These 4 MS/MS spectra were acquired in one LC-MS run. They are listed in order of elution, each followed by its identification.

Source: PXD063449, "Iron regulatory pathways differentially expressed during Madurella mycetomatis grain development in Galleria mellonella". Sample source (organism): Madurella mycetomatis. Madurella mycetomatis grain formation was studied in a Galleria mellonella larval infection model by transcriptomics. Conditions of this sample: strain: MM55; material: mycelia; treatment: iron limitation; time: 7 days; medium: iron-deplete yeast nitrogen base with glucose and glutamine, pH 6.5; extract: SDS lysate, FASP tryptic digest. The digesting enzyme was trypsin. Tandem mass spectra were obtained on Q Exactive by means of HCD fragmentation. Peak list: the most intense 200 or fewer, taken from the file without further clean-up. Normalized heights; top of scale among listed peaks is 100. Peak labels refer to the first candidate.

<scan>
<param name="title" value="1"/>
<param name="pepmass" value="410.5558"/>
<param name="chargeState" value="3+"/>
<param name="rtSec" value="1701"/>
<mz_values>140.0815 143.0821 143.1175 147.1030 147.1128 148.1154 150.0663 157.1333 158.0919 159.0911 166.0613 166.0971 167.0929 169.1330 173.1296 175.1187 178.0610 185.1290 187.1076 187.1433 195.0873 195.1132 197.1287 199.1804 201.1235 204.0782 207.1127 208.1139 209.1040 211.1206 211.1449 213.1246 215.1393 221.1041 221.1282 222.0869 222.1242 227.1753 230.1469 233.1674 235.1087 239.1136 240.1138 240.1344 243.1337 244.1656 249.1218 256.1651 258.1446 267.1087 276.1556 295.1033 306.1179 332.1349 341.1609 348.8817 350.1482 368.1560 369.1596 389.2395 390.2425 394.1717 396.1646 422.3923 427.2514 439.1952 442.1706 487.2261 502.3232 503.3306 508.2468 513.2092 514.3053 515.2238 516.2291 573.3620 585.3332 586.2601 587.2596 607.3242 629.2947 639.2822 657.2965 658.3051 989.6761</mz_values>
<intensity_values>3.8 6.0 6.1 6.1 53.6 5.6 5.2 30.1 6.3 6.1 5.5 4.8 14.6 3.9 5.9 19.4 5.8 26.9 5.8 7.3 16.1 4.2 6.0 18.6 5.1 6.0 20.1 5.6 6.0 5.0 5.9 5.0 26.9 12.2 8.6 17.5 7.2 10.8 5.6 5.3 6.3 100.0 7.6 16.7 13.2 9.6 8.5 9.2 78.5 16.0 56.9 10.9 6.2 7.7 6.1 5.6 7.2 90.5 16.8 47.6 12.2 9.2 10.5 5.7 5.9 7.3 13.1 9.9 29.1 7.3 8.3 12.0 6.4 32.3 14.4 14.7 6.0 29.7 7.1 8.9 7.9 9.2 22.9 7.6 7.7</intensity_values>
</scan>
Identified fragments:
- 147.1128: y(1)
- 276.1556: y(2)
- 389.2395: y(3)
- 502.3232: y(4)
- 573.3620: y(5)
- 239.1136: b(2)
- 368.1560: b(3)
- 515.2238: b(4)
- 586.2601: b(5)
- 657.2965: b(6)
- 258.1446: y(2)-H2O
- 221.1041: b(2)-H2O
- 350.1482: b(3)-H2O
- 639.2822: b(6)-H2O
- 211.1206: a(2)
- 487.2261: a(4)
- 143.0821: internal AA
- 157.1333: internal AI-CO
- 185.1290: internal AI
- 199.1804: internal II-CO
- 215.1393: internal IE-CO
- 227.1753: internal II
- 243.1337: internal IE
- 256.1651: internal AAI
- 267.1087: internal HE
- 427.2514: internal AIIE
- 148.1154: y(1) iso1
- 369.1596: b(3) iso1
- 390.2425: y(3) iso1
- 503.3306: y(4) iso1
- 516.2291: b(4) iso1
- 587.2596: b(5) iso1
- 658.3051: b(6) iso1
Candidate peptides:
#1 THEFAAAIIEK	0.99
Mods: none
Organism: Madurella mycetomatis
Observed mass: 1228.646 Da

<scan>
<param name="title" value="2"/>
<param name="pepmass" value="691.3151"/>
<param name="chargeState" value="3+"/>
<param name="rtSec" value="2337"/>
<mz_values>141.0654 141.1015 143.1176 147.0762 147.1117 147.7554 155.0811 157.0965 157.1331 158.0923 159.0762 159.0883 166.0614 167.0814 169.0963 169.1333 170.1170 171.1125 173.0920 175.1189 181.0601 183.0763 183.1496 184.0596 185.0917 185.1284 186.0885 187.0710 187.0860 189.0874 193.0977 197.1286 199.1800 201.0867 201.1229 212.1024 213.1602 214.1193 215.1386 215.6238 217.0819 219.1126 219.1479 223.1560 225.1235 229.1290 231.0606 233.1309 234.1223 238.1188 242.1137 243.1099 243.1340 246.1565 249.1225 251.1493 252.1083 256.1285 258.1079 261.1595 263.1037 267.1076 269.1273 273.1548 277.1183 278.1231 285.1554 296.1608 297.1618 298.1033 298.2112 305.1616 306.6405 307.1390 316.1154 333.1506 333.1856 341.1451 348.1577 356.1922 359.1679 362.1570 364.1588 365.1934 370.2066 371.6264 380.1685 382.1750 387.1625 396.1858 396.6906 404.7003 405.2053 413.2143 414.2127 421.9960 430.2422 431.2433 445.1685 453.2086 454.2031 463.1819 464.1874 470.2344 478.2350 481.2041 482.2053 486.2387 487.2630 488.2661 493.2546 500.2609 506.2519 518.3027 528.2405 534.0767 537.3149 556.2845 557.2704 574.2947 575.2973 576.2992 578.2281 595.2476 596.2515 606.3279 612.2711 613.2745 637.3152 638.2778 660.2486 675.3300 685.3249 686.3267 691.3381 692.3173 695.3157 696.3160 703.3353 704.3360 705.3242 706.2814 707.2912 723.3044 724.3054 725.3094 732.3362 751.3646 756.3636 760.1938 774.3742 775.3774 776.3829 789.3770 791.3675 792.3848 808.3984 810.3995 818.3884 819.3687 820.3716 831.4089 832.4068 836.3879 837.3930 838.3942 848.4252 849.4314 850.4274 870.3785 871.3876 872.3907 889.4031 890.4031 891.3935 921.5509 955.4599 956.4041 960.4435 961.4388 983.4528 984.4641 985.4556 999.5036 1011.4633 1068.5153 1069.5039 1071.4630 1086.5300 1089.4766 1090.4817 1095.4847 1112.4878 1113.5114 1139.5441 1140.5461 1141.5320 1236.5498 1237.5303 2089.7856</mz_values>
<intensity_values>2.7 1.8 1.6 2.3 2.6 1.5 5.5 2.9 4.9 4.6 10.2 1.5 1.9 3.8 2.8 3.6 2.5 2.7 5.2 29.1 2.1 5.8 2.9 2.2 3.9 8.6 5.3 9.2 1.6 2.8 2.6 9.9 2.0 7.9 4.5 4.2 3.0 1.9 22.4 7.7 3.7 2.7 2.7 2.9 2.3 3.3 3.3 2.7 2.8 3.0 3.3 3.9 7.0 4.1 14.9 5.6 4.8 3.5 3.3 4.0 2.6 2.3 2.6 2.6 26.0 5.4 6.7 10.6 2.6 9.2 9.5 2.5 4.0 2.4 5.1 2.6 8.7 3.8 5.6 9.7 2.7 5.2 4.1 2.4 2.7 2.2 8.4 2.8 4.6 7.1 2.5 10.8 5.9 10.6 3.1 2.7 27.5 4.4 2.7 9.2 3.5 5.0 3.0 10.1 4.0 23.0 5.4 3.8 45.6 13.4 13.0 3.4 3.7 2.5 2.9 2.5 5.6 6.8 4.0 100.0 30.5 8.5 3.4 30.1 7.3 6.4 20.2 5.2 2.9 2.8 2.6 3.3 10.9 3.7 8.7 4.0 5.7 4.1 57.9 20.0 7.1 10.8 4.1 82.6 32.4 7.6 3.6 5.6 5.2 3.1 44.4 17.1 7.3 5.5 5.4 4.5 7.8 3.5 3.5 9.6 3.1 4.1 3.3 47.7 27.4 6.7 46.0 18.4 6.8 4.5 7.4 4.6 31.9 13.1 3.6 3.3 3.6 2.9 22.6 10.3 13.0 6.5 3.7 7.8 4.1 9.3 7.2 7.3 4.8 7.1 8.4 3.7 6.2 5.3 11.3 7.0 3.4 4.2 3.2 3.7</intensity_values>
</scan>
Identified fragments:
- 175.1189: y(1)
- 246.1565: y(2)
- 333.1856: y(3)
- 430.2422: y(4)
- 215.6238: y(4)(2+)
- 487.2630: y(5)
- 574.2947: y(6)
- 703.3353: y(7)
- 774.3742: y(8)
- 889.4031: y(9)
- 960.4435: y(10)
- 1089.4766: y(11)
- 1236.5498: y(12)
- 231.0606: b(2)
- 481.2041: b(4)
- 595.2476: b(5)
- 723.3044: b(6)
- 362.1570: b(6)(2+)
- 836.3879: b(7)
- 983.4528: b(8)
- 1112.4878: b(9)
- 870.3785: b(16)(2+)
- 158.0923: y(1)-NH3
- 229.1290: y(2)-NH3
- 413.2143: y(4)-NH3
- 470.2344: y(5)-NH3
- 556.2845: y(6)-H2O
- 557.2704: y(6)-NH3
- 756.3636: y(8)-H2O
- 871.3876: y(9)-H2O
- 1071.4630: y(11)-H2O
- 706.2814: b(6)-NH3
- 818.3884: b(7)-H2O
- 819.3687: b(7)-NH3
- 1095.4847: b(9)-NH3
- 453.2086: a(4)
- 695.3157: a(6)
- 808.3984: a(7)
- 955.4599: a(8)
- 141.0654: internal SA-H2O
- 155.0811: internal GP
- 157.0965: internal PS-CO
- 159.0762: internal SA
- 167.0814: internal PS-H2O
- 173.0920: internal EA-CO
- 183.0763: internal EA-H2O
- 185.0917: internal PS
- 187.0710: internal AD
- 189.0874: internal ES-CO
- 201.0867: internal EA
- 217.0819: internal ES
- 223.1560: internal LH-CO
- 238.1188: internal PSA-H2O
- 242.1137: internal SGP
- 243.1099: internal NQ
- 249.1225: internal FE-CO
- 251.1493: internal LH
- 252.1083: internal HN
- 256.1285: internal PSA
- 258.1079: internal ADA
- 261.1595: internal IF
- 277.1183: internal FE
- 298.1033: internal EAD-H2O
- 316.1154: internal EAD
- 348.1577: internal FEA
- 356.1922: internal NQI
- 365.1934: internal LHN
- 380.1685: internal HNQ
- 463.1819: internal FEAD
- 493.2546: internal LHNQ
- 278.1231: internal FE iso1
- 431.2433: y(4) iso1
- 464.1874: internal FEAD iso1
- 482.2053: b(4) iso1
- 488.2661: y(5) iso1
- 575.2973: y(6) iso1
- 576.2992: y(6) iso2
- 596.2515: b(5) iso1
- 696.3160: a(6) iso1
- 704.3360: y(7) iso1
- 707.2912: b(6)-NH3 iso1
- 724.3054: b(6) iso1
- 725.3094: b(6) iso2
- 775.3774: y(8) iso1
- 776.3829: y(8) iso2
- 820.3716: b(7)-NH3 iso1
- 837.3930: b(7) iso1
- 838.3942: b(7) iso2
- 872.3907: y(9)-H2O iso1
- 890.4031: y(9) iso1
- 961.4388: y(10) iso1
- 984.4641: b(8) iso1
- 1090.4817: y(11) iso1
Candidate peptides:
#1 DDLHNQIFEADAESGPSAR	0.99
Mods: none
Organism: Madurella mycetomatis
Observed mass: 2070.923 Da

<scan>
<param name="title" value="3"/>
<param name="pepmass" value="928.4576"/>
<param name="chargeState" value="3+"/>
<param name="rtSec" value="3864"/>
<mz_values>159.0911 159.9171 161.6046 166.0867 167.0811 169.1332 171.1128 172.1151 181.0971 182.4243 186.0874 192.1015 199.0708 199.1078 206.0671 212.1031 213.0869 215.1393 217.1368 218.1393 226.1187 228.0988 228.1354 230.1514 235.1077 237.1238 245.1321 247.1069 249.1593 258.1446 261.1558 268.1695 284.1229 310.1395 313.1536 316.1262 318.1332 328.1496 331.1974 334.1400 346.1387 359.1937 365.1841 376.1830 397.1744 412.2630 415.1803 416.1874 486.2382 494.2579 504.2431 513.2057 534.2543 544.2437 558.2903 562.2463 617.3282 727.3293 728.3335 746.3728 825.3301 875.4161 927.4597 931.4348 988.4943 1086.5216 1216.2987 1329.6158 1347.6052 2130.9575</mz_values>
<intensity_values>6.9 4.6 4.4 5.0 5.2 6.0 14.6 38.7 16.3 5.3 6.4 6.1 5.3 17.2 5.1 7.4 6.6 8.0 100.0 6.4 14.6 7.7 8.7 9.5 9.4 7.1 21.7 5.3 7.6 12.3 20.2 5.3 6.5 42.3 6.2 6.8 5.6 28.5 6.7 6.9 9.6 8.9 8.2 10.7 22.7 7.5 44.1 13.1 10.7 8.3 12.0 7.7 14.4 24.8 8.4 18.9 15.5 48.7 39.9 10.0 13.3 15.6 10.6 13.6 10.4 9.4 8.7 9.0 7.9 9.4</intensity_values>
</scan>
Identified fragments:
- 261.1558: y(2)
- 376.1830: y(3)
- 504.2431: y(4)
- 617.3282: y(5)
- 746.3728: y(6)
- 875.4161: y(7)
- 988.4943: y(8)
- 245.1321: b(2)
- 486.2382: y(4)-H2O
- 1329.6158: y(11)-H2O
- 217.1368: a(2)
- 258.1446: internal SGI
- 359.1937: internal TSGI
- 218.1393: a(2) iso1
Candidate peptides:
#1 MIYTSGIISDINKEETLEELQDNK	0.90
Mods: none
Organism: Madurella mycetomatis
Observed mass: 2782.351 Da

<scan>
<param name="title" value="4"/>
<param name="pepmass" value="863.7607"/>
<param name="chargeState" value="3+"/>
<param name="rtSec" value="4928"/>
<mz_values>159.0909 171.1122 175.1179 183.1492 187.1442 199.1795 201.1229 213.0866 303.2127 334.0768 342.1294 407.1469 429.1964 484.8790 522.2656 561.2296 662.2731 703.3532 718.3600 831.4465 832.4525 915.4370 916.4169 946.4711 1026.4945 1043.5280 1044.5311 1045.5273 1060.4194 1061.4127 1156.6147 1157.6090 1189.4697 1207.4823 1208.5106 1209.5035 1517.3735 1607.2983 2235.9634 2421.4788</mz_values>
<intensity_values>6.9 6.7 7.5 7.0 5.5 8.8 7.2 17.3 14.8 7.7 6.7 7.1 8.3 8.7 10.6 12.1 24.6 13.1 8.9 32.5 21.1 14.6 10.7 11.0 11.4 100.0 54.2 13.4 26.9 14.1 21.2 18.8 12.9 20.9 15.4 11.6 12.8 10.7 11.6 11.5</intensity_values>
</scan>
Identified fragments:
- 303.2127: y(2)
- 718.3600: y(5)
- 831.4465: y(6)
- 946.4711: y(7)
- 1043.5280: y(8)
- 522.2656: y(8)(2+)
- 1156.6147: y(9)
- 662.2731: b(6)
- 1060.4194: b(10)
- 1207.4823: b(11)
- 1026.4945: y(8)-NH3
- 1189.4697: b(11)-H2O
- 171.1122: a(2)
- 213.0866: internal DP
- 342.1294: internal PDE
- 561.2296: internal PYGQD
- 159.0909: immonium W
- 832.4525: y(6) iso1
- 1044.5311: y(8) iso1
- 1045.5273: y(8) iso2
- 1157.6090: y(9) iso1
Candidate peptides:
#1 TPYGQDPDEGFLLLPDLNWDRK	0.90
Mods: none
Organism: Madurella mycetomatis
Observed mass: 2588.260 Da